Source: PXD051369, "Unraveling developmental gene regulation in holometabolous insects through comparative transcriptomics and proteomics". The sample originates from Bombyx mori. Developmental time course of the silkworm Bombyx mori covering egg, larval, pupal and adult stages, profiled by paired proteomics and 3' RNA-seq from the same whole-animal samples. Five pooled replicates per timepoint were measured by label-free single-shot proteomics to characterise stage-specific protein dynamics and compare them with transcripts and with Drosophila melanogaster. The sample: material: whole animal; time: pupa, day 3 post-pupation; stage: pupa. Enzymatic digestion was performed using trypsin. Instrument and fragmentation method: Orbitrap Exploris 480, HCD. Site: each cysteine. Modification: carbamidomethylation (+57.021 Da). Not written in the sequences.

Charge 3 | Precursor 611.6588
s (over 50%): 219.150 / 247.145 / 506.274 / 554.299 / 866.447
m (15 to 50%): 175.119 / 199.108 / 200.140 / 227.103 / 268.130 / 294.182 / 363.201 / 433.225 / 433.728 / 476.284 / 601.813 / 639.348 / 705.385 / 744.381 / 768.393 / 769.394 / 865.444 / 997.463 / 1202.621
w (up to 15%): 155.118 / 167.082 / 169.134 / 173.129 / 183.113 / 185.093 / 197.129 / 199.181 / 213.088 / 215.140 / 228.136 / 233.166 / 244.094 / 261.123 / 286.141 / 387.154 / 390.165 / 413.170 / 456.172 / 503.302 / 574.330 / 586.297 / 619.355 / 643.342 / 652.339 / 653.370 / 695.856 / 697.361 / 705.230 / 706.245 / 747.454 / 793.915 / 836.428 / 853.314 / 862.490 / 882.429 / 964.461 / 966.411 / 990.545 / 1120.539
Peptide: FVVPSTPDQDKIPYAR (very high, 99%)
Modified residues: none
Molecular formula: C84H129N21O25
Calculated monoisotopic mass: 1831.9468 Da
Cleavages seen: 11 of 15
Neutral mass: 1831.955 Da
Stretches of unproven order: F1-V2, P7-D8, P13-A15
Fragment annotation:
* 175.119 = y1
* 506.274 = y4
* 619.355 = y5
* 747.454 = y6
* 862.490 = y7
* 990.545 = y8
* 1202.621 = y10
* 601.813 = y10++
* 652.339 = y11++
* 695.856 = y12++
* 744.381 = y13++
* 793.915 = y14++
* 247.145 = b2
* 219.150 = a2
* 268.130 = int. PST-H2O
* 286.141 = int. PST
* 456.172 = int. PDQD